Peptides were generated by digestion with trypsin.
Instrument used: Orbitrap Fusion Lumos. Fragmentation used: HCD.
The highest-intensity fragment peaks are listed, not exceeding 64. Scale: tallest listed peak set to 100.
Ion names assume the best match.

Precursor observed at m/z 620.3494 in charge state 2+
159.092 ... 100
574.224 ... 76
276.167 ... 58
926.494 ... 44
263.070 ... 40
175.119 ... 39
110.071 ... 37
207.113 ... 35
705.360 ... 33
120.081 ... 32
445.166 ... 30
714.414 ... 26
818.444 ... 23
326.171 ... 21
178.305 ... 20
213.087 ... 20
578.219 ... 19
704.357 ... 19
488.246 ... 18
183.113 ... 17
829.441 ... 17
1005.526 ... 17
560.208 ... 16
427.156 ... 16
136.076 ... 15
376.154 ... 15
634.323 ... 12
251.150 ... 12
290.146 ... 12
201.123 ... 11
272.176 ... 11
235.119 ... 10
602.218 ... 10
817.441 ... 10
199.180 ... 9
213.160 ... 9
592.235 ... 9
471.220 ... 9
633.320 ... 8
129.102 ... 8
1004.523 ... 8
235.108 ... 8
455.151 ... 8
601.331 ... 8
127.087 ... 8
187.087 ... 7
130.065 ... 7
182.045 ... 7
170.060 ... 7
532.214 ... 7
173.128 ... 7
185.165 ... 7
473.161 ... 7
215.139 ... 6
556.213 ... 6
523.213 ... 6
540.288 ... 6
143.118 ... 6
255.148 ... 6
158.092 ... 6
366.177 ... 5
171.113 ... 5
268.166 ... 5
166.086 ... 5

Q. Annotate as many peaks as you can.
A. 158.092 [y1-NH3]; 173.128 [a2]; 175.119 [y1]; 183.113 [b2-H2O]; 201.123 [b2]; 276.167 [y2]; 326.171 [internal LPD]; 471.220 [y4-NH3]; 488.246 [y4]; 601.331 [y5]; 714.414 [y6]; 829.441 [y7]; 926.494 [y8]

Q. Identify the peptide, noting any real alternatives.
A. VTLPDLLPDTR (prob. 99%)

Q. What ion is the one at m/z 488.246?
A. The ion at m/z 488.246 is y4, corresponding to the last 4 residues (PDTR), charge 1+.

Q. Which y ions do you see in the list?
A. y1, y2, y4, y5, y6, y7 and y8.